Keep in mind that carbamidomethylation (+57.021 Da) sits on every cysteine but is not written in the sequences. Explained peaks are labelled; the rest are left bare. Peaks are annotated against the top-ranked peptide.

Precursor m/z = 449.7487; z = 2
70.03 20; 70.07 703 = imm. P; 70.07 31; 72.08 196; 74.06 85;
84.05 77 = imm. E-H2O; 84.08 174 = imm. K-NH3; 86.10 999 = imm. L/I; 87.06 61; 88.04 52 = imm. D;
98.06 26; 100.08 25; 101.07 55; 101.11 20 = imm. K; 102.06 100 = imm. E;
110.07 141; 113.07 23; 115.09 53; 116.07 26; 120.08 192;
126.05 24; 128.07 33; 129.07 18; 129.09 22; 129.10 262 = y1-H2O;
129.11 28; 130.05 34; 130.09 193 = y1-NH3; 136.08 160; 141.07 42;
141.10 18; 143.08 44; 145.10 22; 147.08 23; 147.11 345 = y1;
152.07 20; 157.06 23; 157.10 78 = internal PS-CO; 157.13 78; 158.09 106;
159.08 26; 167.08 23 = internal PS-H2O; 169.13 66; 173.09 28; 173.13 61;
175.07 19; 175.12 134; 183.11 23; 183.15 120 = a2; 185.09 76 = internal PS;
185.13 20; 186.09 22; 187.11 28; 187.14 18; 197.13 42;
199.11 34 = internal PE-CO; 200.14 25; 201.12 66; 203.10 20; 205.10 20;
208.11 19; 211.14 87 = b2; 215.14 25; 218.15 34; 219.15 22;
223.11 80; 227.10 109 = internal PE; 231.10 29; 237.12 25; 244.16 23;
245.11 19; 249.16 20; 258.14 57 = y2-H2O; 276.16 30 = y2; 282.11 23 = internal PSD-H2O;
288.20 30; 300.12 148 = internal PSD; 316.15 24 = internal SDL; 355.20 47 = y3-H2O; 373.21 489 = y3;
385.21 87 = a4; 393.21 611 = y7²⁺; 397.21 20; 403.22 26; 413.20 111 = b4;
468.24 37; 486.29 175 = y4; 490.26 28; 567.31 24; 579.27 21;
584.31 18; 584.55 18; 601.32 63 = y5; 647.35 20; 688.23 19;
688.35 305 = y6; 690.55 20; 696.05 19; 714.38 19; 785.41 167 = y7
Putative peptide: LPSDLPEK
Certainty: very high
Modified residues: none
Formula: C40H67N9O14
Calculated monoisotopic mass: 897.4807 Da
Precursor mass error: +2.3 ppm
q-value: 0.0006
Order not shown by the fragments: none

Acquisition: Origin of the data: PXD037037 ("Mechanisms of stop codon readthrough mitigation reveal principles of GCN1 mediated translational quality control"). The study's record names Caenorhabditis elegans and Homo sapiens. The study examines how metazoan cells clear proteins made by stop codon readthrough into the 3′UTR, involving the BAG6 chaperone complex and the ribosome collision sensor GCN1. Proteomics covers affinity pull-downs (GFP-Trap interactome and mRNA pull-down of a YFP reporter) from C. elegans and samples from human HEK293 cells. Digested with trypsin. Fragmentation: HCD; instrument: Q Exactive HF.